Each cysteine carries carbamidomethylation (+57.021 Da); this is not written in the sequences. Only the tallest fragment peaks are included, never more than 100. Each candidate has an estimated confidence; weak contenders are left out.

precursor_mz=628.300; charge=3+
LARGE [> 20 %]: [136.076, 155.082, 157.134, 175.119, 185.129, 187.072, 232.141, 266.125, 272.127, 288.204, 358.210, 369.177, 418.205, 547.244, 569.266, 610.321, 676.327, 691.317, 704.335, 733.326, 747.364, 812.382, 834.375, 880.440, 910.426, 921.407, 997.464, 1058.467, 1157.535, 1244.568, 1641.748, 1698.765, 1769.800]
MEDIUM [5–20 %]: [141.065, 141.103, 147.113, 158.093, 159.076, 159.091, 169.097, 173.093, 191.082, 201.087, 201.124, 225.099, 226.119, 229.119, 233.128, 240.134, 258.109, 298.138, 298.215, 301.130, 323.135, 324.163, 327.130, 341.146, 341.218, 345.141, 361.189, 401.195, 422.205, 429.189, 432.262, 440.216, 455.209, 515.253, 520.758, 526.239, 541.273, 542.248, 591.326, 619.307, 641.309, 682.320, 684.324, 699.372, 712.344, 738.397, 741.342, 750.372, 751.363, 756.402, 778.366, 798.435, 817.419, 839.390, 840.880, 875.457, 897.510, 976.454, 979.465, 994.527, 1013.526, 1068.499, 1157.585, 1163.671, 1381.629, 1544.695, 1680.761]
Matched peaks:
mz,ion
175.119,y1+
232.141,y2+
418.205,y4+
547.244,y5+
733.326,y6+
834.375,y7+
921.407,y8+
1058.467,y9+
1157.535,y10+
1244.568,y11+
1381.629,y12+
691.317,y12++
1544.695,y13+
1641.748,y14+
1698.765,y15+
1769.800,y16+
185.129,b2+
158.093,y1-NH3+
1680.761,y15-H2O+
840.880,y15-H2O++
157.134,a2+
155.082,internal GP
159.076,internal EG-CO
187.072,internal EG
225.099,internal HS
226.119,internal AGP
301.130,internal YH
136.076,immonium Y
159.091,immonium W
Leading candidate: IAGPYHSVHSTWEGEGR
Estimated confidence: secure
Mods: none; Elemental formula: C83H119N25O26; Monoisotopic mass: 1881.8758 Da; Cleavages seen: 15 of 16; Peptide ends: one end was not made by the enzyme

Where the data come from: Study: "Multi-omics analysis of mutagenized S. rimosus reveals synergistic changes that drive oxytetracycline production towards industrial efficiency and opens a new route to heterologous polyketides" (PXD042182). The biological material was derived from Streptomyces rimosus subsp. rimosus. Protein digestion was performed with trypsin. Note that the instrument was Q Exactive HF. Note that fragments of known charge are reported as if singly charged.